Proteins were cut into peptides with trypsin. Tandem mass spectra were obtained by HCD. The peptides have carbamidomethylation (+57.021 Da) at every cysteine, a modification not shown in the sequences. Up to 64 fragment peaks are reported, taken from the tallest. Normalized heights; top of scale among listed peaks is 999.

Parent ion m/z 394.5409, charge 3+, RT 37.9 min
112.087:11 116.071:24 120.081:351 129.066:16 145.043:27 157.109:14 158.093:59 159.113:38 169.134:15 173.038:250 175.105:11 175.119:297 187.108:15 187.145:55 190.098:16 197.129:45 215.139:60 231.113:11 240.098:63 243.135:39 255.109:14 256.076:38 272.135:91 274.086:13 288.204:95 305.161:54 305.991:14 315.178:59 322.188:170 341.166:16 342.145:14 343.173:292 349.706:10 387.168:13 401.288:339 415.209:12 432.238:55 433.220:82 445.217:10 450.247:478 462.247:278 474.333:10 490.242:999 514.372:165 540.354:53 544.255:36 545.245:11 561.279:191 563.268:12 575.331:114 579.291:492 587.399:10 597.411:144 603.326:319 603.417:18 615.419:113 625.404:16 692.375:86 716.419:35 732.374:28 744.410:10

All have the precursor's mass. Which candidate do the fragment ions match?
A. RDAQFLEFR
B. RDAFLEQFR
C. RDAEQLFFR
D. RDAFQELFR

The answer is B.

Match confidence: 99%
Assignments: [(490.242, "b(4)"), (579.291, "y(4)"), (450.247, "y(3)"), (120.081, "imm F"), (603.326, "b(5)"), (175.119, "y(1)"), (343.173, "b(3)"), (462.247, "a(4)"), (561.279, "y(4)-H2O"), (322.188, "y(2)"), (575.331, "a(5)"), (272.135, "b(2)"), (692.375, "y(5)"), (433.220, "y(3)-NH3"), (215.139, "int(LE-CO)"), (158.093, "y(1)-NH3"), (315.178, "a(3)"), (432.238, "y(3)-H2O"), (305.161, "y(2)-NH3"), (243.135, "int(LE)"), (732.374, "b(6)"), (255.109, "b(2)-NH3"), (157.109, "y(1)-H2O"), (112.087, "imm R-NH3")]